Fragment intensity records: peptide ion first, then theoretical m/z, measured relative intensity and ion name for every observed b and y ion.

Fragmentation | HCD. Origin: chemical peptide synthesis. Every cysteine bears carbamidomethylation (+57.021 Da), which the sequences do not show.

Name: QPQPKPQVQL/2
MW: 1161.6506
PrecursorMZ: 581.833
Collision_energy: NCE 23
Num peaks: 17
132.102 21 y1
226.119 12 b2
260.160 100 y2
338.692 3 b6 2+
354.177 13 b3
359.229 14 y3
405.248 4 y7 2+
452.256 46 b8 2+
469.277 8 y8 2+
516.285 37 b9 2+
517.803 19 y9 2+
579.325 3 b5
584.340 31 y5
712.435 5 y6
809.488 80 y7
903.505 14 b8
937.547 13 y8

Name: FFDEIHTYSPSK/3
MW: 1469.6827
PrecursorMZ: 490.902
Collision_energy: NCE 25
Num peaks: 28
147.113 4 y1
166.102 1 y3 2+
234.145 2 y2
295.144 12 b2
331.198 6 y3
341.674 1 y6 2+
395.182 2 b6 2+
410.171 2 b3
410.203 9 y7 2+
418.230 4 y4
445.706 1 b7 2+
466.745 9 y8 2+
527.237 1 b8 2+
531.267 6 y9 2+
539.214 1 b4
581.293 4 y5
588.780 100 y10 2+
619.280 1 b10 2+
652.298 1 b5
662.314 61 y11 2+
682.341 8 y6
789.357 1 b6
819.400 7 y7
932.484 1 y8
1053.468 1 b8
1061.526 1 y9
1140.500 1 b9
1176.553 1 y10

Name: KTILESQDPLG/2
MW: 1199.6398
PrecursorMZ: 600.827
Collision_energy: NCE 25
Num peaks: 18
189.123 4 y2
230.150 2 b2
286.176 62 y3
343.234 7 b3
401.203 12 y4
456.318 15 b4
458.243 25 b8 2+
506.769 100 b9 2+
529.262 2 y5
563.311 14 b10 2+
585.361 27 b5
616.294 13 y6
672.393 3 b6
745.336 6 y7
800.451 9 b7
858.420 5 y8
915.478 98 b8
1012.531 15 b9

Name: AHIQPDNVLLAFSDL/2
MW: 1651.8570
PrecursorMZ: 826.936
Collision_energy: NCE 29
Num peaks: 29
132.102 14 y1
209.103 14 b2
247.129 36 y2
322.187 16 b3
334.161 35 y3
388.688 5 b7 2+
438.222 40 b8 2+
450.246 40 b4
481.229 30 y4
494.764 87 b9 2+
547.299 1 b5
551.306 82 b10 2+
552.266 14 y5
586.825 47 b11 2+
660.359 4 b12 2+
662.326 4 b6
665.350 8 y6
703.875 3 b13 2+
761.388 1 b14 2+
776.369 15 b7
778.435 4 y7
875.437 77 b8
988.521 100 b9
1101.605 65 b10
1172.642 81 b11
1203.626 2 y11
1319.711 16 b12
1406.743 2 b13
1521.770 3 b14

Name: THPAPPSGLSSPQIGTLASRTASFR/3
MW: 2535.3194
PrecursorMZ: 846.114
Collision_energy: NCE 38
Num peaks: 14
175.119 38 y1
239.114 100 b2
336.167 12 b3
407.204 12 b4
581.304 10 y5
752.915 19 y14 2+
839.947 13 y16 2+
925.000 18 y18 2+
968.516 40 y19 2+
1008.559 15 y9
1017.042 42 y20 2+
1065.569 78 y21 2+
1101.087 15 y22 2+
1149.614 45 y23 2+

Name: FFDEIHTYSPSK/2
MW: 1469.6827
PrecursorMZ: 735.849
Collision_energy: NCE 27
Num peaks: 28
147.113 17 y1
234.145 12 y2
295.144 30 b2
331.198 61 y3
410.171 32 b3
418.230 40 y4
466.745 5 y8 2+
527.237 1 b8 2+
531.267 10 y9 2+
539.214 46 b4
570.753 2 b9 2+
581.293 25 y5
588.780 48 y10 2+
619.280 1 b10 2+
652.298 14 b5
662.314 50 y11 2+
682.341 54 y6
789.357 21 b6
819.400 100 y7
890.404 12 b7
932.484 28 y8
1053.468 11 b8
1061.526 15 y9
1140.500 22 b9
1176.553 56 y10
1237.552 1 b10
1323.622 6 y11
1324.584 9 b11